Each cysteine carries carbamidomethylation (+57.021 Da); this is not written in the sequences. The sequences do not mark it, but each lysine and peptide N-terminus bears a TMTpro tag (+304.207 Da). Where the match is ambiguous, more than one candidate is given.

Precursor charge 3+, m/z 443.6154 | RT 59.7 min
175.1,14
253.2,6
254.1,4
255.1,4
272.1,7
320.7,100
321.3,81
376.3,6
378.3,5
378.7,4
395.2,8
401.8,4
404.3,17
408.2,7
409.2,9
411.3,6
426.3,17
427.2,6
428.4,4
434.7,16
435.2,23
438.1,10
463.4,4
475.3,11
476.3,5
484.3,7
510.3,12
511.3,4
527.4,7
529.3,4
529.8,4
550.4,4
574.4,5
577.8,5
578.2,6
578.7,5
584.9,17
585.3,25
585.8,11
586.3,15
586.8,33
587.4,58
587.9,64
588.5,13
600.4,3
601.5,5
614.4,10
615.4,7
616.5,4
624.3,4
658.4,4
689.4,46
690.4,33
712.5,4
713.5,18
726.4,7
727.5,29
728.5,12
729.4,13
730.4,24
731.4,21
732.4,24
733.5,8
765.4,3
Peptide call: VAVDIVRPR
Confidence in the match: confident
Modifications: only the fixed ones | Molecular formula: C53[13C]7H106N16[15N]2O15 | Theoretical neutral mass: 1327.8261 Da | Precursor error: -1.3 ppm | Share of listed intensity explained: 24% | Backbone bonds with an ion: 7 of 8 | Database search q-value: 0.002 | Stretches of unproven order: V6-R7
Peak identities:
175.1,14 "y1"
253.2,6 "?"
254.1,4 "?"
255.1,4 "?"
272.1,7 "y2"
320.7,100 "y5²⁺"
321.3,81 "?"
376.3,6 "a1"
378.3,5 "y6²⁺"
378.7,4 "?"
395.2,8 "?"
401.8,4 "?"
404.3,17 "b1"
408.2,7 "?"
409.2,9 "?"
411.3,6 "y3-NH3"
426.3,17 "?"
427.2,6 "?"
428.4,4 "?"
434.7,16 "?"
435.2,23 "?"
438.1,10 "?"
463.4,4 "y8²⁺"
475.3,11 "b2"
476.3,5 "?"
484.3,7 "?"
510.3,12 "?"
511.3,4 "?"
527.4,7 "y4"
529.3,4 "b7²⁺"
529.8,4 "?"
550.4,4 "?"
574.4,5 "b3"
577.8,5 "?"
578.2,6 "?"
578.7,5 "?"
584.9,17 "?"
585.3,25 "?"
585.8,11 "?"
586.3,15 "?"
586.8,33 "?"
587.4,58 "?"
587.9,64 "?"
588.5,13 "?"
600.4,3 "?"
601.5,5 "?"
614.4,10 "?"
615.4,7 "?"
616.5,4 "?"
624.3,4 "?"
658.4,4 "?"
689.4,46 "b4"
690.4,33 "?"
712.5,4 "?"
713.5,18 "?"
726.4,7 "?"
727.5,29 "?"
728.5,12 "?"
729.4,13 "?"
730.4,24 "?"
731.4,21 "?"
732.4,24 "?"
733.5,8 "?"
765.4,3 "?"

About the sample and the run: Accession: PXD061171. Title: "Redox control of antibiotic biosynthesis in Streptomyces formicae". Organism: Streptomyces formicae. Conditions of this sample: material: whole-cell biomass; medium: SFM agar; time: 5 days growth. Digested with trypsin. Mass spectrometer: Orbitrap Eclipse. Fragmentation method: CID. The fragment scans are low resolution (about ±0.5 m/z).